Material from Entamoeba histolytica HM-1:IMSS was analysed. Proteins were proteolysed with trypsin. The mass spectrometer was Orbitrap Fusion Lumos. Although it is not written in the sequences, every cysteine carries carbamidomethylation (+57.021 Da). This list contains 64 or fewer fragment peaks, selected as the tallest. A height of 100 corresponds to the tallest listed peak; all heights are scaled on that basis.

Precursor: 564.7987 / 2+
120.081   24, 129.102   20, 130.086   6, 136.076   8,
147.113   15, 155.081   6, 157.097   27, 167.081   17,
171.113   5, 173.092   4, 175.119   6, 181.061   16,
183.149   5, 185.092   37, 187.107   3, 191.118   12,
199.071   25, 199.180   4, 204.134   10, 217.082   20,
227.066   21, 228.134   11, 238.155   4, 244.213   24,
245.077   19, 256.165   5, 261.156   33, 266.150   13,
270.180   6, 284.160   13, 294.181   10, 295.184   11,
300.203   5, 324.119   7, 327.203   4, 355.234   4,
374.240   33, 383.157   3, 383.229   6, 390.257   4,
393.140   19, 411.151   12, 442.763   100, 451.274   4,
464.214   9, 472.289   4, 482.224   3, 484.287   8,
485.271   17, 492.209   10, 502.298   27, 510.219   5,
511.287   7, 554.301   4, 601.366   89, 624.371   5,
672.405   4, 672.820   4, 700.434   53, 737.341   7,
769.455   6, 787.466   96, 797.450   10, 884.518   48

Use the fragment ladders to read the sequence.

Charge 2+ and m/z 564.7987 put the neutral mass of the precursor at 1127.583 Da.

Series: y; read from: C-terminus; start: water plus a proton (19.018):
y1 147.113: +128.095 = K
y2 204.134: +57.021 = G
y3 261.156: +57.022 = G
y4 374.240: +113.084 = L/I
y5 502.298: +128.058 = Q
y6 601.366: +99.068 = V
y7 700.434: +99.068 = V
y8 787.466: +87.032 = S
y9 884.518: +97.052 = P
The gap from the last y ion to the whole peptide (MH+) is 244.07, which corresponds to tentatively D + E, or M(+15.99) + P, order unknown

Result: [244.07]PSVVQLGGK, incomplete where a mass is shown. Read L as L or I.

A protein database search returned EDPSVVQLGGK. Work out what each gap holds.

ED accounts for the 244.07 gap (calc. 244.070).
Whole peptide: calculated 1127.582 Da, measured 1127.583.

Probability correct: 0.99
Fragment assignments: 129.102 = y1-H2O; 130.086 = y1-NH3; 147.113 = y1; 157.097 = int PS-CO; 167.081 = int PS-H2O; 171.113 = int LG; 185.092 = int PS; 187.107 = y2-NH3; 204.134 = y2; 217.082 = a2; 227.066 = b2-H2O; 228.134 = int VQ; 245.077 = b2; 261.156 = y3; 266.150 = int PSV-H2O; 284.160 = int PSV; 324.119 = b3-H2O; 327.203 = int VVQ; 374.240 = y4; 383.229 = int PSVV; 411.151 = b4-H2O; 442.763 = y9 2+; 485.271 = y5-NH3; 502.298 = y5; 510.219 = b5-H2O; 511.287 = int PSVVQ; 601.366 = y6; 624.371 = int PSVVQL; 700.434 = y7; 737.341 = b7-H2O; 769.455 = y8-H2O; 787.466 = y8; 884.518 = y9